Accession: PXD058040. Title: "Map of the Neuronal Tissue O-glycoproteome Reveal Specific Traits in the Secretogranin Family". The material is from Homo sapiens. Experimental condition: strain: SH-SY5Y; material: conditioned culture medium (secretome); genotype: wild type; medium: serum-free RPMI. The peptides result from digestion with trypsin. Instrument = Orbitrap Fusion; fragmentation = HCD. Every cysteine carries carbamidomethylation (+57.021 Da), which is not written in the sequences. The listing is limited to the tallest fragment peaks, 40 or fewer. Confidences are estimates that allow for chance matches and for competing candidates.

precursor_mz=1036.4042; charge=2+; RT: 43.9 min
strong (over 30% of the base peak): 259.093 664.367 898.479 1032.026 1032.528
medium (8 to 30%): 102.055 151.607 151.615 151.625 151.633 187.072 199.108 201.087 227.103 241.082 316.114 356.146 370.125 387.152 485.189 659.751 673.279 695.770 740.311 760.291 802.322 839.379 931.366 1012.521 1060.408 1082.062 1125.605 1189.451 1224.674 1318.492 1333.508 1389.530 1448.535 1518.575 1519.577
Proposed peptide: FTM(ox)DLDSDEDFSDFDEK, probability 0.60
Ion assignments: 102.055 -> Imm-E; 740.311 -> y6; 1333.508 -> y11; 1448.535 -> y12
Looks chimeric with: REEEEEEEEEAEAGEEAVPEEEGPTVVLNPHPSLGYK, 4+, precursor 1034.97. Ions: 664.367 -> y6; 673.279 -> b5; 802.322 -> b6; 898.479 -> y8; 931.366 -> b7; 1012.521 -> y9; 1060.408 -> b8; 1125.605 -> y10; 1189.451 -> b9; 1224.674 -> y11; 1318.492 -> b10; 1389.530 -> b11; 1518.575 -> b12